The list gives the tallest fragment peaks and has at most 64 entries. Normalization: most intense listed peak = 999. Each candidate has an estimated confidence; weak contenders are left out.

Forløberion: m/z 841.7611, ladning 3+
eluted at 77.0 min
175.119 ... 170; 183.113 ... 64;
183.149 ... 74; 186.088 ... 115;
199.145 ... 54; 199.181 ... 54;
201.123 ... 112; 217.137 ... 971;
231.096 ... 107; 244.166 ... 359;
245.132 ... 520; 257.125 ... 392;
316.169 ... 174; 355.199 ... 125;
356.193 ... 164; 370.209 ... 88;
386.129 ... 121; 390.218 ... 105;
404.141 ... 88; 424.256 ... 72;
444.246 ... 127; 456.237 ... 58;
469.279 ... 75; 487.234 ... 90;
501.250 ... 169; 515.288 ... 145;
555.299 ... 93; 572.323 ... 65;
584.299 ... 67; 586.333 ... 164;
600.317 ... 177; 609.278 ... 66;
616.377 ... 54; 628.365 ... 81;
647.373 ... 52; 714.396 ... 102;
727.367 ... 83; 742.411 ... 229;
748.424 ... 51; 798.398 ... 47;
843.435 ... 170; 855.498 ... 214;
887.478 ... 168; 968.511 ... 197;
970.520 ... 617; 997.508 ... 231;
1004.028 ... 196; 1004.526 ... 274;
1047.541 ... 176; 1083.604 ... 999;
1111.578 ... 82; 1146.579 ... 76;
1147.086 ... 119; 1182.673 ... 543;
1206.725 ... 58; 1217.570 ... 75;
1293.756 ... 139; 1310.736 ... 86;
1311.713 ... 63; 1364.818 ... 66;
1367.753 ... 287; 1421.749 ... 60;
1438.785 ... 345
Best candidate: DSNSLAYYNMASGAVIHLALKER, probability 90%
PTMs: none; Calculated mass: 2522.2588 Da; Precursor error: +1.1 ppm; Intensity explained: 13%; Bonds covered: 9 of 22; Precursor neutral mass: 2522.261 Da; Order not shown by the fragments: D1-S4, Y7-N9, G13-L18, A19-E22
Annotated peaks: y1 at 175.12; b4-H2O at 386.13; b4 at 404.14; y5 at 616.38; y14^2+ at 748.42; y17^2+ at 968.51; y18^2+ at 1004.03; y18^2+ 13C at 1004.53; y11 at 1206.73; y12 at 1293.76; y13 at 1364.82
Probably co-isolated: MIAGQVLDINLAAEPK, 2+, precursor 841.96. Ions: y2 at 244.17; b2 at 245.13; b3 at 316.17; y4 at 444.25; b5 at 501.25; b6 at 600.32; y6 at 628.37; y7 at 742.41; y8 at 855.50; y9 at 970.52; y10 at 1083.60; y11 at 1182.67; y12 at 1310.74; y13 at 1367.75; y14 at 1438.79

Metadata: The analysed material came from Mus musculus. Experimental condition: material: nuclear extract; extract: GFP-trap immunoprecipitate. The sample was digested using trypsin. Acquisition details: instrument Q Exactive HF-X, fragmentation HCD.